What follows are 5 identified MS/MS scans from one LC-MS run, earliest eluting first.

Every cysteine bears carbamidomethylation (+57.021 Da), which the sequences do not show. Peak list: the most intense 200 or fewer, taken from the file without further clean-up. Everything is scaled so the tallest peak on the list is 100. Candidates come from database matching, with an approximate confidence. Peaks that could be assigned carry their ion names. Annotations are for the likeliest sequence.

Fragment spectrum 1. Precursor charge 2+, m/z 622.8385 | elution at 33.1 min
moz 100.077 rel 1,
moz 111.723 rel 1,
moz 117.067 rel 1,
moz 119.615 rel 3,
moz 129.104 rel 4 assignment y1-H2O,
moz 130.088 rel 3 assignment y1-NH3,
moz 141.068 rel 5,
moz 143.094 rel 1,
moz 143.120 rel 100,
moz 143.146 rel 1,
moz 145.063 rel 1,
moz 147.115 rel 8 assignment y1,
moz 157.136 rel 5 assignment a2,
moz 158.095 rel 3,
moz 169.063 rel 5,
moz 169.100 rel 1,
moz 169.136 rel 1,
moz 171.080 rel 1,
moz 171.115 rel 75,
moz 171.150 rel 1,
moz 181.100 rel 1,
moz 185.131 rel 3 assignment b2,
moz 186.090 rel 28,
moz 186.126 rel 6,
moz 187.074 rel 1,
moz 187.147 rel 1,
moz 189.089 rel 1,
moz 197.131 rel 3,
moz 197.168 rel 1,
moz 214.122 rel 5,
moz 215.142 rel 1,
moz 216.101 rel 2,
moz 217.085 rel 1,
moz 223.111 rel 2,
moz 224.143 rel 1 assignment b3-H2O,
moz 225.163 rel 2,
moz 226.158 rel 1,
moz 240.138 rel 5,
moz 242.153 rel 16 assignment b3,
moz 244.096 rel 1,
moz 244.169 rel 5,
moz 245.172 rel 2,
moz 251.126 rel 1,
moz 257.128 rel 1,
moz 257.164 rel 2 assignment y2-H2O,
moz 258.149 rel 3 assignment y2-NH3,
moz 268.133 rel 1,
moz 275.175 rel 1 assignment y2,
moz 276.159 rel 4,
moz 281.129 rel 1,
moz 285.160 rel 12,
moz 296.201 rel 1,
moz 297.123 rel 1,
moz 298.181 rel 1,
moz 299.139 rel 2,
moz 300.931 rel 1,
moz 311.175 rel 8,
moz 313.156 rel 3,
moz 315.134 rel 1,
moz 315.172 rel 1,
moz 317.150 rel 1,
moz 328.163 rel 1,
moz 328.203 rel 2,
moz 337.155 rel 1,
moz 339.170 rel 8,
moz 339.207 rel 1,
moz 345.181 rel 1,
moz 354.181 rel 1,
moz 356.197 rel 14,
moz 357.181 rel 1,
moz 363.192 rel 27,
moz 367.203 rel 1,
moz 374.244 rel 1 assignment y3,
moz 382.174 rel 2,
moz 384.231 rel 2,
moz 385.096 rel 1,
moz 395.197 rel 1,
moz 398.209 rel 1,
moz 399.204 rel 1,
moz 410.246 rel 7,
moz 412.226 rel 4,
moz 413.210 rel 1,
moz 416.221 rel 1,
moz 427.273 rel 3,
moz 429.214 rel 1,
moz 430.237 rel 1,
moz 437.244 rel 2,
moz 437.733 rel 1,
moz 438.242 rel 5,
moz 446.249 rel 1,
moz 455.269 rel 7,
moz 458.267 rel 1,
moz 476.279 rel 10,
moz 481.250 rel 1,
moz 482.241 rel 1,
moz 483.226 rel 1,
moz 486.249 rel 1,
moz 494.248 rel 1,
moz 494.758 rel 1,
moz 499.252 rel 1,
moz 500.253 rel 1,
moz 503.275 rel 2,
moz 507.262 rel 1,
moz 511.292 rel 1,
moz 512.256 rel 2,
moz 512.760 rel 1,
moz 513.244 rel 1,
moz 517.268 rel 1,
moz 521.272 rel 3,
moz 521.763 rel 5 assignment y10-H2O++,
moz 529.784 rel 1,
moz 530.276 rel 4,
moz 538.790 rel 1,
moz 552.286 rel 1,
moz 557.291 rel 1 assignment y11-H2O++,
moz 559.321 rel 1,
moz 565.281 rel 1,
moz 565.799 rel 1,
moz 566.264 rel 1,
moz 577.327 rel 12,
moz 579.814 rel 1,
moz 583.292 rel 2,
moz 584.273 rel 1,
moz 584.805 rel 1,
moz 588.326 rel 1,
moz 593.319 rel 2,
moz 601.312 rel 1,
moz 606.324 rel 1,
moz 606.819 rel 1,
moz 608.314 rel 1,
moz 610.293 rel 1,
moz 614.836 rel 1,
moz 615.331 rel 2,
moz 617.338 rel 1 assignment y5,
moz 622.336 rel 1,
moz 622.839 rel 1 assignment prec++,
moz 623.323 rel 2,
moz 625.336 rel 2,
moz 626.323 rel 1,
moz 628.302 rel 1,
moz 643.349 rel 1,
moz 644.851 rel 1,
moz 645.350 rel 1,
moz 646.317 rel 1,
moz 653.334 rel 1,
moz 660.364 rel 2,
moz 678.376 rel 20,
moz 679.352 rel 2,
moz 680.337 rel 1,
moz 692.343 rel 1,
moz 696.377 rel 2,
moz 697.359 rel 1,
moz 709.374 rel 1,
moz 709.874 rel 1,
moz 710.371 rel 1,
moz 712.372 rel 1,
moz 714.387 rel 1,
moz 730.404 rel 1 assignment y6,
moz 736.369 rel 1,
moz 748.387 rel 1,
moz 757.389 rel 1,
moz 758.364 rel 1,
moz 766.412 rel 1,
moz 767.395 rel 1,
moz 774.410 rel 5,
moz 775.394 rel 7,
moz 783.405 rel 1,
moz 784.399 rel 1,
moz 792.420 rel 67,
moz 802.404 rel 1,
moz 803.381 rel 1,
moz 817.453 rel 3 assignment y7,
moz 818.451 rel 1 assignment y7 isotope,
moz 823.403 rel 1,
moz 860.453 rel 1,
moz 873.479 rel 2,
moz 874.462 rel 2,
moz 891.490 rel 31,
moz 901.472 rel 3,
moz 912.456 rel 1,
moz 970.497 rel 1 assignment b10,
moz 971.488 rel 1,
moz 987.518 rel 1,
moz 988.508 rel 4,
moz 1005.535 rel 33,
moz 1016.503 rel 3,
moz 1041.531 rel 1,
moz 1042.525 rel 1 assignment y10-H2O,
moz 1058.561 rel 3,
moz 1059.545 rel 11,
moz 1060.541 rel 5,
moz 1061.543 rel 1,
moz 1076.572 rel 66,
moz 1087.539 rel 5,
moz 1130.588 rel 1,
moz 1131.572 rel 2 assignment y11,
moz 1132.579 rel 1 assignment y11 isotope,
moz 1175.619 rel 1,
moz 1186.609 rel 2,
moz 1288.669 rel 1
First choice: LAGGESLNEVQK
Assignment confidence: fairly confident, 90%
Also possible: none
Matched intensity: 7% | Order taken from the database: G4-E5, N8-E9

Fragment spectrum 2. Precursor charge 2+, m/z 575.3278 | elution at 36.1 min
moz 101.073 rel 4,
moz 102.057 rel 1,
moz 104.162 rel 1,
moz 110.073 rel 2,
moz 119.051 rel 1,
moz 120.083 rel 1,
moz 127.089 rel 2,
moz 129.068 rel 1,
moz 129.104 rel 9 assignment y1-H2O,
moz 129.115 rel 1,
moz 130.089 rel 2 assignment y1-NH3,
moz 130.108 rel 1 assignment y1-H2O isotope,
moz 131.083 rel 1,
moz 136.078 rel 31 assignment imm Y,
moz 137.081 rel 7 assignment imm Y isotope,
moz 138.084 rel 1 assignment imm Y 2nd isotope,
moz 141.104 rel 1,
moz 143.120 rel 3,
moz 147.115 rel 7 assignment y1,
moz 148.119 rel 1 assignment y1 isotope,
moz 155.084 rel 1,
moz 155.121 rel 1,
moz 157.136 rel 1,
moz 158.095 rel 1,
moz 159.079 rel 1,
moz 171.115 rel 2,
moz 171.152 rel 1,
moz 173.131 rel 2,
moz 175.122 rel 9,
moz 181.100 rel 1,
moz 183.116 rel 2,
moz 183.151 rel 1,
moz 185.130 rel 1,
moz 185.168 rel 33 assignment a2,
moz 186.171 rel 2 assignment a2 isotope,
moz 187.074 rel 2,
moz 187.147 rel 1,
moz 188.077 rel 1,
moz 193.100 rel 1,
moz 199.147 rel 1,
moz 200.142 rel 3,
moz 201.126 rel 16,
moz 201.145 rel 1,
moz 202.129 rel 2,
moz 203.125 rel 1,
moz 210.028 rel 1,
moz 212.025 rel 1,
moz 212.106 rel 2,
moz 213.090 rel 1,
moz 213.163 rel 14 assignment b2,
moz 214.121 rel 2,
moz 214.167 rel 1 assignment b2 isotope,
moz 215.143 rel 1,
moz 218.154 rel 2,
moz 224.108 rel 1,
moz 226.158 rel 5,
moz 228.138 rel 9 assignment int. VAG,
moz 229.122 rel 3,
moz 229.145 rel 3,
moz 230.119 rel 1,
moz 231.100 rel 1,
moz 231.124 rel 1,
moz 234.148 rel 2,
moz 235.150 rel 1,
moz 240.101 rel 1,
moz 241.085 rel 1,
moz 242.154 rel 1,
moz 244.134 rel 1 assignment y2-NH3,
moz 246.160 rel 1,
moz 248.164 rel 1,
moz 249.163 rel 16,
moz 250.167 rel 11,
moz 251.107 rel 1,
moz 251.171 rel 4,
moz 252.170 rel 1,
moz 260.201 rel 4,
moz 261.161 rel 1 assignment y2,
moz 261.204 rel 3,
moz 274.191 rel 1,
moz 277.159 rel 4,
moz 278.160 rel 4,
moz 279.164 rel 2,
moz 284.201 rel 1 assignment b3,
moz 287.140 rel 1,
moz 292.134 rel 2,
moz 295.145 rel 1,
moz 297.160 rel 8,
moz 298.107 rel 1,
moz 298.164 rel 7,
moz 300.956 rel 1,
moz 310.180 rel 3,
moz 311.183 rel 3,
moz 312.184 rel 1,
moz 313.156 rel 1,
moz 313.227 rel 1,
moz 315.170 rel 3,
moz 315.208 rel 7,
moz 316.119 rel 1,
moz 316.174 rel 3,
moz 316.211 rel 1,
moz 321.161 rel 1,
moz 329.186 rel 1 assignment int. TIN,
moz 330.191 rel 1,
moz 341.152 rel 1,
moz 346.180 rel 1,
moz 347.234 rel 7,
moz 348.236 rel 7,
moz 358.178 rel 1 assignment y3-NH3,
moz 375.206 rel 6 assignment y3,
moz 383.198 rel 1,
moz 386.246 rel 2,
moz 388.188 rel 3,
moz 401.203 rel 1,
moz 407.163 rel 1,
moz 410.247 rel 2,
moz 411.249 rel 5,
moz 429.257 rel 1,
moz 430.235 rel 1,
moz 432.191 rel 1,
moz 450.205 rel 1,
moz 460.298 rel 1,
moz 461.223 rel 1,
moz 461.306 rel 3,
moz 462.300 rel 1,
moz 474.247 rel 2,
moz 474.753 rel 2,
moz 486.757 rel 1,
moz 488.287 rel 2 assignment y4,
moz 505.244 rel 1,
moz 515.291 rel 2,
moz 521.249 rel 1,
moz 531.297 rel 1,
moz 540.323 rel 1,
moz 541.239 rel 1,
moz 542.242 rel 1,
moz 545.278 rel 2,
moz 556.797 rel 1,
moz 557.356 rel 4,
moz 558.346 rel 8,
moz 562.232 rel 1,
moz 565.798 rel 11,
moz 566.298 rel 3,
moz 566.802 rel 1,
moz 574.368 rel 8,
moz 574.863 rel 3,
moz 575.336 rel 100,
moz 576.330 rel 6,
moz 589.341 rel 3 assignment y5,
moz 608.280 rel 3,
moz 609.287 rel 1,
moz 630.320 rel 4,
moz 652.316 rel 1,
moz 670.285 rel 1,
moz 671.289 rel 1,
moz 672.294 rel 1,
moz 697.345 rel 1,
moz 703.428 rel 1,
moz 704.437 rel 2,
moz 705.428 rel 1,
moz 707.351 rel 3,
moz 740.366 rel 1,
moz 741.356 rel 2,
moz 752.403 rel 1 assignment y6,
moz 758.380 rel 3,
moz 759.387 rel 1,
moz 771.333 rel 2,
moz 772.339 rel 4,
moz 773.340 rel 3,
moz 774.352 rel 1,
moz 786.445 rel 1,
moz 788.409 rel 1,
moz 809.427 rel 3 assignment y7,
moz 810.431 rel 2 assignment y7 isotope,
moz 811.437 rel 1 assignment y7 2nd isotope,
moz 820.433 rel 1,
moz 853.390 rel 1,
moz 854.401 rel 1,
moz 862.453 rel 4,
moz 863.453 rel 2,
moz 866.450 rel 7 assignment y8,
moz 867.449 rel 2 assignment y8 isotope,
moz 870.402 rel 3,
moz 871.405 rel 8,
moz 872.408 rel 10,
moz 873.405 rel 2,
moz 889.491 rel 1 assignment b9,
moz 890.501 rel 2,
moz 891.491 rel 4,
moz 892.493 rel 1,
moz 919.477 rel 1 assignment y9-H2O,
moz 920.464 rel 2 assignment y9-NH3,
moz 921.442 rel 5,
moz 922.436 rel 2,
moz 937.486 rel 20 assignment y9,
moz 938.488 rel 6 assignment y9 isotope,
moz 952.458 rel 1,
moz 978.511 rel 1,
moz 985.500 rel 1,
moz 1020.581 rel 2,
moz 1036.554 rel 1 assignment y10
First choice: LVAGGYTINNK
Assignment confidence: confident, 99%
Also possible: none
Matched intensity: 27% | Order taken from the database: none

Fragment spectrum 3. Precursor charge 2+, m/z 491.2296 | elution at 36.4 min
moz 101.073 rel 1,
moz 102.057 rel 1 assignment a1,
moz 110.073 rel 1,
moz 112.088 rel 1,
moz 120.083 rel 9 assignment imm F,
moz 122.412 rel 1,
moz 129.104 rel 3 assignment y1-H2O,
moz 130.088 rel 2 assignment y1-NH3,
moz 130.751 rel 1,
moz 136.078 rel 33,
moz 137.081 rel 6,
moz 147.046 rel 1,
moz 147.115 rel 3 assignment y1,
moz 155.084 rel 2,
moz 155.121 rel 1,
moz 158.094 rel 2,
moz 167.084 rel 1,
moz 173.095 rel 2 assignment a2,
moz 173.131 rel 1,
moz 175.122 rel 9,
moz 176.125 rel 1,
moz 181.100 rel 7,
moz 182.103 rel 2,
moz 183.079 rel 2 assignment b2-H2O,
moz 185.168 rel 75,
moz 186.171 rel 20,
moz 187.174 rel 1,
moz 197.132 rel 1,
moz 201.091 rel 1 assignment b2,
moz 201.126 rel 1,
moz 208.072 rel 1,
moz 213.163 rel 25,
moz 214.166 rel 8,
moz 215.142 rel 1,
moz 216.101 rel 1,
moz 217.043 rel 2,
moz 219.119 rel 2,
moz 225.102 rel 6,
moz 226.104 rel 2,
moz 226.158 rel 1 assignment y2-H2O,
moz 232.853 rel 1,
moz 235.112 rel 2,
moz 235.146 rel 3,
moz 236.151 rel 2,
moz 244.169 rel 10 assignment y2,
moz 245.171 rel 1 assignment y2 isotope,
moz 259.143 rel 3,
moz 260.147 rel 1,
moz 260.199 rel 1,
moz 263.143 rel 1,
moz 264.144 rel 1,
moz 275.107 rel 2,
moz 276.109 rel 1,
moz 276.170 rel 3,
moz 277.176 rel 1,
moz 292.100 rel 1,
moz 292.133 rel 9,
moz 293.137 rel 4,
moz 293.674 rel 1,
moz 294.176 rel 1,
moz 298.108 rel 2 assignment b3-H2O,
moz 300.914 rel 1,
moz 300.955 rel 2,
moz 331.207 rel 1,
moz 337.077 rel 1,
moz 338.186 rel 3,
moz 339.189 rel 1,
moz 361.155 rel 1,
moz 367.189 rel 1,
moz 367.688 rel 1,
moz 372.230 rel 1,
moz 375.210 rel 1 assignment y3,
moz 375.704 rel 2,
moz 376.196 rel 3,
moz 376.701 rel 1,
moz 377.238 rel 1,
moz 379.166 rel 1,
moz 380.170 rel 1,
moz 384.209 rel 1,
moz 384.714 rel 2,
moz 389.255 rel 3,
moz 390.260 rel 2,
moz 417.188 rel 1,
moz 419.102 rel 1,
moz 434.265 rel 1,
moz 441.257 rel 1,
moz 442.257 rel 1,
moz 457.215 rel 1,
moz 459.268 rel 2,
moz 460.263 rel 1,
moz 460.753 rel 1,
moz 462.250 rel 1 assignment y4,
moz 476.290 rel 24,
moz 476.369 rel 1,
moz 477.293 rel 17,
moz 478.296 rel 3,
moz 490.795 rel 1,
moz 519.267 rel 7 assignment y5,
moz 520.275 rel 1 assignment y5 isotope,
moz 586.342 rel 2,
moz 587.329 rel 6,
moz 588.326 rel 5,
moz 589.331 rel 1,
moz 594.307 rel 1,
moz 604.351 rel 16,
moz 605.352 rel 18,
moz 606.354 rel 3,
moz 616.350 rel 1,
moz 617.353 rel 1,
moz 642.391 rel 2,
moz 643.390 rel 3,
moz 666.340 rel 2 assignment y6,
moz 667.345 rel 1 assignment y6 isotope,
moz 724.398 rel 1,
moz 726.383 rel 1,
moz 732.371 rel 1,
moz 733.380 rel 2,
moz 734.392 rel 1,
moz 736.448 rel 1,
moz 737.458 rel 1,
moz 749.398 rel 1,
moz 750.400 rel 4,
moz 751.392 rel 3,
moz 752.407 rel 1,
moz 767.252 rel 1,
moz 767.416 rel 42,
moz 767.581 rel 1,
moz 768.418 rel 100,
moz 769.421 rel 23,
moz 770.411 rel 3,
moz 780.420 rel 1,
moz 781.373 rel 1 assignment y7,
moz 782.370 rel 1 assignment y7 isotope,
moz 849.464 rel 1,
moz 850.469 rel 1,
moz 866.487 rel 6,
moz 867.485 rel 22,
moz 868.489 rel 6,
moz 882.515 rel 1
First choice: EADFGSMPK
Assignment confidence: fairly confident, 90%
Also possible: none
Matched intensity: 8% | Order taken from the database: E1-A2

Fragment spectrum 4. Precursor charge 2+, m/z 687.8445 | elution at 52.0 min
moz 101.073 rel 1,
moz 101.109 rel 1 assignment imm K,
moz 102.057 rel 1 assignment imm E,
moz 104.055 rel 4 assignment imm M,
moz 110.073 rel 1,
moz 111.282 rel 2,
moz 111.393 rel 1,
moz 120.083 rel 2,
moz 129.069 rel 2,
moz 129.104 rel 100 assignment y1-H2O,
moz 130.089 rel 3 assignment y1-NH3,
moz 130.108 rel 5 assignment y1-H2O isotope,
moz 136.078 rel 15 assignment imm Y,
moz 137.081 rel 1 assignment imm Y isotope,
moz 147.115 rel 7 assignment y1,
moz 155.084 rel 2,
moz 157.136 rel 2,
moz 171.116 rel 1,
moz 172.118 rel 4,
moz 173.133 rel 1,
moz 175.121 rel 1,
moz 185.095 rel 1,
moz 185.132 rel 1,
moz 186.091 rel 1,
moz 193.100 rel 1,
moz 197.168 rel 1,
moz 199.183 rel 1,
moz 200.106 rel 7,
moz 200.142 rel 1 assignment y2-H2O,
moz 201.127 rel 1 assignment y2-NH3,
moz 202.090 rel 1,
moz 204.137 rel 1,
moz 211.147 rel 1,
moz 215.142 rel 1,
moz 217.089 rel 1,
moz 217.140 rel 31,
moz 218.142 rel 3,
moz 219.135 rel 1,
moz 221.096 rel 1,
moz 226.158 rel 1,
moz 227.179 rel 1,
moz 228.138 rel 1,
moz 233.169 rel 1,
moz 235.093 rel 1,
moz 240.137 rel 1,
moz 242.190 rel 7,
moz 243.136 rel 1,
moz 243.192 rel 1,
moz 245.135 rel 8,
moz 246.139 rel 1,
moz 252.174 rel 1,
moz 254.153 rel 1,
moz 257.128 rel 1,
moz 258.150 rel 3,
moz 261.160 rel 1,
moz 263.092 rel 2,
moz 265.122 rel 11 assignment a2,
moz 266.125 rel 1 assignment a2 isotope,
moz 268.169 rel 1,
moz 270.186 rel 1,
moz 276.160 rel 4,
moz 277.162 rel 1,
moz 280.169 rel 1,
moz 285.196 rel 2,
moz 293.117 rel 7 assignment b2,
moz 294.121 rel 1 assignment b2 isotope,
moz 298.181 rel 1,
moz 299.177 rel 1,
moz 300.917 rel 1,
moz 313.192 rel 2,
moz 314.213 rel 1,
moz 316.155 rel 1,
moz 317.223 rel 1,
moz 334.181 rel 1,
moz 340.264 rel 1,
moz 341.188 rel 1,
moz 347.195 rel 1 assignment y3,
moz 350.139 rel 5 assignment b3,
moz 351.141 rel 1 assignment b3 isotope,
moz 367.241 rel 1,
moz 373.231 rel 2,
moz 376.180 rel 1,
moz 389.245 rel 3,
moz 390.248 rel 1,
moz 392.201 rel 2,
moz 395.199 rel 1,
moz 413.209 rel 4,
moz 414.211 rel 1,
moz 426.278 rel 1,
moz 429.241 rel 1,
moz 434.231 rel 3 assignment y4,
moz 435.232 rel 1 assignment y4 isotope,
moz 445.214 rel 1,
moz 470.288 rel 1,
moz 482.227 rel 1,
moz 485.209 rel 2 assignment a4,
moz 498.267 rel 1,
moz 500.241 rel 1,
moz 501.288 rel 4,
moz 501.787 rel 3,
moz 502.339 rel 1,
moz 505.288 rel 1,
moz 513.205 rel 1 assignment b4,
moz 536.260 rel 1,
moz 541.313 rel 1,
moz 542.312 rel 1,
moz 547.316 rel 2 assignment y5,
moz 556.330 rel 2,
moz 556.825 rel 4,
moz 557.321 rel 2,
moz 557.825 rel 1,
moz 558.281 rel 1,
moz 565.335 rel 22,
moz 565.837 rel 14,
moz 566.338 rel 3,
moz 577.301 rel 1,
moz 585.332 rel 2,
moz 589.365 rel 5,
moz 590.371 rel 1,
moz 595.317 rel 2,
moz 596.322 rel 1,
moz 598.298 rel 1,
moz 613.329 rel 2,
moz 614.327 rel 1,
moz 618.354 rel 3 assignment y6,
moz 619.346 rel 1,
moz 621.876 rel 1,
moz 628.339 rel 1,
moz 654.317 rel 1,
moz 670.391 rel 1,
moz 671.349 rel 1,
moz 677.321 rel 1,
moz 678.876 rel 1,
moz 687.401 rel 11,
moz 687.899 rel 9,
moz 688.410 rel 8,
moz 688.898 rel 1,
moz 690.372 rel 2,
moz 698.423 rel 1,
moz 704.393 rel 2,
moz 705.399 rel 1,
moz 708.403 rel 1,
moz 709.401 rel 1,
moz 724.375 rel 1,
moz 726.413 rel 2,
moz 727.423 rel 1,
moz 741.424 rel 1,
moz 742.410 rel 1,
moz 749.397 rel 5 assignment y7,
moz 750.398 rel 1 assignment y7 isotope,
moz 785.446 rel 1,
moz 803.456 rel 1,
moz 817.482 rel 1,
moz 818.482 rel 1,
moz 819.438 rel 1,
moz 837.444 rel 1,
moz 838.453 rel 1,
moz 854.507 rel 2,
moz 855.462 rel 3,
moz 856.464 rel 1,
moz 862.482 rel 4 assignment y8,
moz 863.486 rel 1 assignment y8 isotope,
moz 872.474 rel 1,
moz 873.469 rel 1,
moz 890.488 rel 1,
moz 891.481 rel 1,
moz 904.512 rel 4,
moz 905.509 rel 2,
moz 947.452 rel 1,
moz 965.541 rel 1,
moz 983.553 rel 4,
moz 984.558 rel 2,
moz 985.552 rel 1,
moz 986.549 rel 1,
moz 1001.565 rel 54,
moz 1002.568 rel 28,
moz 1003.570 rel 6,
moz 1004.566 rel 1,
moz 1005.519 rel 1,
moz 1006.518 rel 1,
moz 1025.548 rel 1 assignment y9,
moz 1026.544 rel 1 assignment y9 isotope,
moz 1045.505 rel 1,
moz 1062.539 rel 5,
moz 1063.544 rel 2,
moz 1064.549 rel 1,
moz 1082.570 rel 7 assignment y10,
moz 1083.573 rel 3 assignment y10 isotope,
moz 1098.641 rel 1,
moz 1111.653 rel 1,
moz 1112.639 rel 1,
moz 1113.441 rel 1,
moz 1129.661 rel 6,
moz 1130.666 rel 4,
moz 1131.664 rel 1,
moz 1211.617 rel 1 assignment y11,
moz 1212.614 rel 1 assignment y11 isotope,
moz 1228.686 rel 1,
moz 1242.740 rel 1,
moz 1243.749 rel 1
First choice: YEGYLMALSEAK
Assignment confidence: confident, 98%
Also possible: none
Matched intensity: 34% | Order taken from the database: E10-A11
Likely interfering peptide: GAAIGDSLANIMNK [z=2] - b2 (129.069) | b3 (200.106) | y2 (261.160) | b4 (313.192) | y3 (392.201) | y4 (505.288) | y6 (690.372) | y7 (803.456) | y8 (890.488) | y9 (1005.519) | y10 (1062.539)

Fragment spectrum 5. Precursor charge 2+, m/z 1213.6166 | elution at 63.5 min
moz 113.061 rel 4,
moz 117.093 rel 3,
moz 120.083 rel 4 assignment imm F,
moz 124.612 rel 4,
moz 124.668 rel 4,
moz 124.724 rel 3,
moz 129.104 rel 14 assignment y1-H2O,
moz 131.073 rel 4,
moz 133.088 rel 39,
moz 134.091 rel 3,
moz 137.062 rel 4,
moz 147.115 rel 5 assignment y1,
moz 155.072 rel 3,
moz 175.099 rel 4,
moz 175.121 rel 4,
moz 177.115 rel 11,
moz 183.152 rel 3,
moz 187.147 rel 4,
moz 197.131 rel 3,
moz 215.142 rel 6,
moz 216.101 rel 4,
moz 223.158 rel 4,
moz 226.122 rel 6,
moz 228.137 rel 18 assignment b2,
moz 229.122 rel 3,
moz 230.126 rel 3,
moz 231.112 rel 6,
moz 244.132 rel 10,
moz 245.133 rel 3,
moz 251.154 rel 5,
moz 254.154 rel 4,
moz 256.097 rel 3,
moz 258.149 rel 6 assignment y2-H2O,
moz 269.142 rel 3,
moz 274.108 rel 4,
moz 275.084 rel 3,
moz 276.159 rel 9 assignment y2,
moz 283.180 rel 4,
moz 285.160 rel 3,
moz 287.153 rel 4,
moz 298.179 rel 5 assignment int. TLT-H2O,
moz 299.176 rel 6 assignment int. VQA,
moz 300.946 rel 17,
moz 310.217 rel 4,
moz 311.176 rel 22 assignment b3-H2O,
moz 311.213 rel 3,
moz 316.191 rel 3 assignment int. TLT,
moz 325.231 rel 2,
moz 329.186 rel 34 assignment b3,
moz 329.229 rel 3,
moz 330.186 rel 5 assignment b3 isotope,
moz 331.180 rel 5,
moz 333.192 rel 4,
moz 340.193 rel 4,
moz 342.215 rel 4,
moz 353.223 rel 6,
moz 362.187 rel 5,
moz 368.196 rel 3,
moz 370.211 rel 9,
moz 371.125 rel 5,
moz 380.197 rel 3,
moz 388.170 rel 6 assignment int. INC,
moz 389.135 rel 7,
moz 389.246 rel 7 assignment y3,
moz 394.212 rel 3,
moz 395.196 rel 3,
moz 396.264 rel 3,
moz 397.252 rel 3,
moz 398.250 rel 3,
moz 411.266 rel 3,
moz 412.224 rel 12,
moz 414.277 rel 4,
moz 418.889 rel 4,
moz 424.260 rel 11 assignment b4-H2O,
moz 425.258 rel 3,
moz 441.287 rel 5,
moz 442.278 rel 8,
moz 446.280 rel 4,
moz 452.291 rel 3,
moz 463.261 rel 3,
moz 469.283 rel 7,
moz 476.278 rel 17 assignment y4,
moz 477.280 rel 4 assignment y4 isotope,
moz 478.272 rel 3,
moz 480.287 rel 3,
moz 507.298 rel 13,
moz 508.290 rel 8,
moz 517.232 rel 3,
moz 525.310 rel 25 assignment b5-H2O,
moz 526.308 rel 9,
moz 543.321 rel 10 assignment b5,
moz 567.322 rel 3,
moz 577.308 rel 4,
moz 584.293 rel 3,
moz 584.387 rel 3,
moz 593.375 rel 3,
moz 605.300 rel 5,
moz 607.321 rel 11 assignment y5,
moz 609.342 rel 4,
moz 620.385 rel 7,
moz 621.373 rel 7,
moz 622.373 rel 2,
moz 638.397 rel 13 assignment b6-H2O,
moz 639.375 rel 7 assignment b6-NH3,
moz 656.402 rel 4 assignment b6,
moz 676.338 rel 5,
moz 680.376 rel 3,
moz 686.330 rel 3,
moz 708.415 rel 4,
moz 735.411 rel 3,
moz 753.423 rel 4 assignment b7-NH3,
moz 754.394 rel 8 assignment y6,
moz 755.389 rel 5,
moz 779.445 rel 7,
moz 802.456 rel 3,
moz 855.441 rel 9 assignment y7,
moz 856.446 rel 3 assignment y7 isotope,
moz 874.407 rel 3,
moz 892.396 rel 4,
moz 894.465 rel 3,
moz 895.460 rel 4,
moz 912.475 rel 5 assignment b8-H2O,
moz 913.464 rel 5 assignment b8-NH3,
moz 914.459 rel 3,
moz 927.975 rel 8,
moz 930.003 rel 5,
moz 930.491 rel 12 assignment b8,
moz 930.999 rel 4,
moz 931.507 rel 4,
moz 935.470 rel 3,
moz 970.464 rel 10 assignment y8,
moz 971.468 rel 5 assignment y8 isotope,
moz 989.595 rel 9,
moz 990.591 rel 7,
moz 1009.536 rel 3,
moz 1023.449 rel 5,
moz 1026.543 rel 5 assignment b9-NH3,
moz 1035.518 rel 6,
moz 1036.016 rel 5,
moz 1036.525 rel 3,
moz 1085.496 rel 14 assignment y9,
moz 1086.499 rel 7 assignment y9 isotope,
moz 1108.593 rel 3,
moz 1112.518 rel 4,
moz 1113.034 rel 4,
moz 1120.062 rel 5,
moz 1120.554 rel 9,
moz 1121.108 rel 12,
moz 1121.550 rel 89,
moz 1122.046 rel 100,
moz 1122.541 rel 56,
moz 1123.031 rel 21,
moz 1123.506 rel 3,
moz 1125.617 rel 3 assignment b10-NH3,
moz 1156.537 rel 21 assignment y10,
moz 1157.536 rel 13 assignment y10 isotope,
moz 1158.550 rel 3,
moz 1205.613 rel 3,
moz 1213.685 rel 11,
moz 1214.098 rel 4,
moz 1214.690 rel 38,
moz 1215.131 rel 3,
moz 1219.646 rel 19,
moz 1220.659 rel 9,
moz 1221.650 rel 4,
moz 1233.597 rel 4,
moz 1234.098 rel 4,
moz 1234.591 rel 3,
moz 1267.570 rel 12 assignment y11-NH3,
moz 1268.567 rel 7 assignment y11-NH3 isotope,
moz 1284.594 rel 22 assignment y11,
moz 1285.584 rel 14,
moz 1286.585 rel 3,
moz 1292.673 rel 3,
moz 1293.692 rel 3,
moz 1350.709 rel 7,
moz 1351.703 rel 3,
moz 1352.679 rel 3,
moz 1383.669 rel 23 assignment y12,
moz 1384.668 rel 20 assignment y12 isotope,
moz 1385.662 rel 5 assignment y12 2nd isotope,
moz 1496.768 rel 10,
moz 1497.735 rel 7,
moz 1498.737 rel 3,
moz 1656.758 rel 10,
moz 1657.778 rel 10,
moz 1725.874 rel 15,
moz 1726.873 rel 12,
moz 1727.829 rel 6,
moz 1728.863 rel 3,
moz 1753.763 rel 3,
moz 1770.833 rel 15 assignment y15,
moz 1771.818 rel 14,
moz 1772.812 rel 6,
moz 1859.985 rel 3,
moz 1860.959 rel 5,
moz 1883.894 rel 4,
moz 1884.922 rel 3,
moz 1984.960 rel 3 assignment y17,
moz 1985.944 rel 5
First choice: LNTLTINCIVQADDTFMSIEK
Assignment confidence: confident, 99%
Also possible: none
Matched intensity: 31% | Order taken from the database: L1-N2, N7-C8

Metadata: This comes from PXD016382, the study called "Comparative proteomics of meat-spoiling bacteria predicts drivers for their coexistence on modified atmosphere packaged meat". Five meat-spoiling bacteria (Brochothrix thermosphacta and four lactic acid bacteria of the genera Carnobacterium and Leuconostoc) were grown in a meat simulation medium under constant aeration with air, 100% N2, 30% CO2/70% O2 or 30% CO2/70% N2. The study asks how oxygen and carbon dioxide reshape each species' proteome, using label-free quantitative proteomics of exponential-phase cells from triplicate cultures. Conditions of this sample: material: bacterial cells; medium: meat simulation medium; time: exponential growth phase. The proteins underwent trypsin digestion. Precursors were fragmented using HCD; instrument: Q Exactive HF-X.